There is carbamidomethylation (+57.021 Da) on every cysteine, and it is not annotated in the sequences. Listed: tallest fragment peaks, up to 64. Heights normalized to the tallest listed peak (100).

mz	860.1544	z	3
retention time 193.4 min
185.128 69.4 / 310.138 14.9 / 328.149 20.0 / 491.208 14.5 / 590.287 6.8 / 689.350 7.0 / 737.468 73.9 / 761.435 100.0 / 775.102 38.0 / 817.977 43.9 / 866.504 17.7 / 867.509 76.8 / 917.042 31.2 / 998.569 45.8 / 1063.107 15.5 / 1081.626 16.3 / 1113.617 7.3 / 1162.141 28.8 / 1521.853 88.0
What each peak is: 737.468 y(7), 866.504 y(8), 1081.626 y(10), 1521.853 y(14), 761.435 y(14)(2+), 817.977 y(15)(2+), 867.509 y(16)(2+), 917.042 y(17)(2+), 998.569 y(18)(2+), 1063.107 y(19)(2+), 1113.617 y(20)(2+), 1162.141 y(21)(2+), 775.102 y(21)(3+), 185.128 b(2), 310.138 int. PTE-H2O, 328.149 int. PTE, 491.208 int. PTEY, 689.350 int. PTEYVV
Match: LAAPTEYVVLPETISKEPLGPVVR, almost certain, 99%
Formula: C119H196N28O35; Precursor mass error: -0.2 ppm; Bonds covered: 12 of 23; Source protein: Amino-acid ABC transporter-binding protein YhdW (yhdW, Q88NB5); Protein positions: 210-233; Neutral mass: 2577.441 Da

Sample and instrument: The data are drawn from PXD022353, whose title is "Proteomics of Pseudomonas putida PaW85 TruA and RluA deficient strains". Sample origin: Pseudomonas putida KT2440. Proteins were digested with trypsin. These spectra were measured on LTQ Orbitrap XL.